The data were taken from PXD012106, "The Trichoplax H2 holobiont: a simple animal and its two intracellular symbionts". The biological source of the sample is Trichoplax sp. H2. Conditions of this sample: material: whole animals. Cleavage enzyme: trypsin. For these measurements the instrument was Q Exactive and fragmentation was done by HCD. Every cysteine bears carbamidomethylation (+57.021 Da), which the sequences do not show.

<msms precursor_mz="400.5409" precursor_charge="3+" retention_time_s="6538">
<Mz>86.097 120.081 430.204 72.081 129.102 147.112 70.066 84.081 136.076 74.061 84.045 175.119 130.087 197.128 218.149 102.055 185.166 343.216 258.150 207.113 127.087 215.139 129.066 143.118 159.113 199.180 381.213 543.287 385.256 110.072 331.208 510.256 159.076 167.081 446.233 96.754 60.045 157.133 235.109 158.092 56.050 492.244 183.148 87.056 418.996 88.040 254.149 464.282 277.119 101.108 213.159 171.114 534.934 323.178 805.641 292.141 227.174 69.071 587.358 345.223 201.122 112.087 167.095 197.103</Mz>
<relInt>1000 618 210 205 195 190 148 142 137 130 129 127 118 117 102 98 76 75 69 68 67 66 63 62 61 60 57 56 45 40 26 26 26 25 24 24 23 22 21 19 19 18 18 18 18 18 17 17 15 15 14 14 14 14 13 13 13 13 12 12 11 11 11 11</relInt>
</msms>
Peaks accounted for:
y1(2+)	74.06
E-H2O immonium	84.05
K-NH3 immonium	84.08
L/I immonium	86.10
D immonium	88.04
K immonium	101.11
E immonium	102.06
R-NH3 immonium	112.09
F immonium	120.08
y1-H2O	129.10
y1-NH3	130.09
Y immonium	136.08
y1	147.11
b3(2+)	158.09
b2-NH3	197.10
y2-NH3	201.12
internal YA-CO	207.11
y2	218.15
internal YA	235.11
internal FE	277.12
y3	381.21
b4	430.20
y4-H2O	492.24
y4	510.26
b5	543.29
Shortlist: {"GRTDLFEYAK": "99%"}
Modifications: none; Formula: C54H82N14O17; Calculated monoisotopic mass: 1198.5982 Da; Precursor mass error: +2.2 ppm; Intensity explained: 67%; Order not fixed by the main ion series: G1-T3